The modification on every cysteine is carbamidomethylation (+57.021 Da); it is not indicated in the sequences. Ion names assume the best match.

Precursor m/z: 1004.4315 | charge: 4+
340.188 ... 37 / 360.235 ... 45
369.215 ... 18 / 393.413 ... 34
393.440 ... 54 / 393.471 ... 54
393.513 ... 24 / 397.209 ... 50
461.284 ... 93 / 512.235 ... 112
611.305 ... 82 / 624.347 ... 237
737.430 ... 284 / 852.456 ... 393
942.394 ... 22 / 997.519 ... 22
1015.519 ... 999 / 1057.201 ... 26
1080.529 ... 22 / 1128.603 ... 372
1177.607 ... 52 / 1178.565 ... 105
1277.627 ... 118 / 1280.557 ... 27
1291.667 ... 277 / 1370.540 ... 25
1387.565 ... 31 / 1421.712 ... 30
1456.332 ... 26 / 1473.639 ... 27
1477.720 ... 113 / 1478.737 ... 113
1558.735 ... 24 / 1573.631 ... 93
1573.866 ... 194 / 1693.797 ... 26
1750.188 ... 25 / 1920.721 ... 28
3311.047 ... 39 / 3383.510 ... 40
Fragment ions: 1015.519 is y8+ | 852.456 is y7+ | 1128.603 is y9+ | 737.430 is y6+ | 1291.667 is y10+ | 624.347 is y5+ | 1477.720 is y12+ | 512.235 is internal PLGED | 1573.631 is b28-NH3++ | 461.284 is y4+ | 611.305 is internal PLGEDV | 397.209 is internal EPLG | 360.235 is y3+ | 340.188 is b3+ | 1693.797 is y14+ | 997.519 is y8-H2O+ | 369.215 is y6++
Candidate: LEPLGEDVGCGGCLGDKCDECSEGEYIYDIYTGKR - 90%
Modified residues: only the fixed ones | Share of listed intensity explained: 74% | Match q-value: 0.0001 | Observed mass: 4013.697 Da | Order taken from the database: L1-P3, L4-C21, S22-E23, G24-E25, G33-R35

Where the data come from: Sample source (organism): Schistosoma mansoni. Sample details: material: esophageal fragment; time: adult, 45 days after mouse infection. The proteins underwent trypsin digestion.